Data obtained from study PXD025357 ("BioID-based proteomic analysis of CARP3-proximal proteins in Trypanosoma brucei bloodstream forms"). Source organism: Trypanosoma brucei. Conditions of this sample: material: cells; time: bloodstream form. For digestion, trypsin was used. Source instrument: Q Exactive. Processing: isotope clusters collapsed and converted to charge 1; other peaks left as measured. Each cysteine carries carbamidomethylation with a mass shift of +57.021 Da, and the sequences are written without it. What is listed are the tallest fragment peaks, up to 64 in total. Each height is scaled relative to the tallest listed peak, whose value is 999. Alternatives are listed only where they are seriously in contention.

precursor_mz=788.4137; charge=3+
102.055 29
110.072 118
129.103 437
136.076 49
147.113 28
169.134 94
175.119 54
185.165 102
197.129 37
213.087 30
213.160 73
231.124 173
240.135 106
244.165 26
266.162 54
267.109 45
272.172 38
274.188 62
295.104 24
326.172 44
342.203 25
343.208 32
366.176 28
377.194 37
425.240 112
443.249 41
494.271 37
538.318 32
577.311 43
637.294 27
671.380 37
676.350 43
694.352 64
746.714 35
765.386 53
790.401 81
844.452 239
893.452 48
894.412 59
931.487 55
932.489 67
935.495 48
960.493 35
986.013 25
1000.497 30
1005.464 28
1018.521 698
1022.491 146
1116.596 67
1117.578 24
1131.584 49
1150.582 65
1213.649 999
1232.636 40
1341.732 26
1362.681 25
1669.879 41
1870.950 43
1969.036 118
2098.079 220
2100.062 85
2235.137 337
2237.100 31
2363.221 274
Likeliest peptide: KHEVAEAQEKPVGGINFWAPR [confident, 99%]
Elemental formula: C107H163N31O30
Calculated monoisotopic mass: 2362.2182 Da
Share of listed intensity explained: 57%
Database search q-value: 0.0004
Precursor neutral mass: 2362.219 Da
Residues the ladder does not order: A5-E6, V12-G13, G14-I15, F17-W18
Fragment annotation:
102.055 29 Imm-E
110.072 118 Imm-H
129.103 437 unknown
136.076 49 unknown
147.113 28 unknown
169.134 94 int PV-CO
175.119 54 y1
185.165 102 unknown
197.129 37 int PV
213.087 30 unknown
213.160 73 unknown
231.124 173 unknown
240.135 106 unknown
244.165 26 unknown
266.162 54 b2
267.109 45 int HE
272.172 38 y2
274.188 62 unknown
295.104 24 unknown
326.172 44 unknown
342.203 25 unknown
343.208 32 y3
366.176 28 int HEV
377.194 37 b3-H2O
425.240 112 unknown
443.249 41 unknown
494.271 37 b4
538.318 32 unknown
577.311 43 unknown
637.294 27 unknown
671.380 37 y12²⁺
676.350 43 y5
694.352 64 b6
746.714 35 unknown
765.386 53 b7
790.401 81 y6
844.452 239 b16²⁺
893.452 48 b8
894.412 59 unknown
931.487 55 unknown
932.489 67 unknown
935.495 48 y17²⁺
960.493 35 y8
986.013 25 unknown
1000.497 30 y9-NH3
1005.464 28 b9-NH3
1018.521 698 unknown
1022.491 146 b9
1116.596 67 y10
1117.578 24 unknown
1131.584 49 unknown
1150.582 65 b10
1213.649 999 y11
1232.636 40 unknown
1341.732 26 y12
1362.681 25 unknown
1669.879 41 y15
1870.950 43 unknown
1969.036 118 y18
2098.079 220 y19
2100.062 85 unknown
2235.137 337 y20
2237.100 31 unknown
2363.221 274 precursor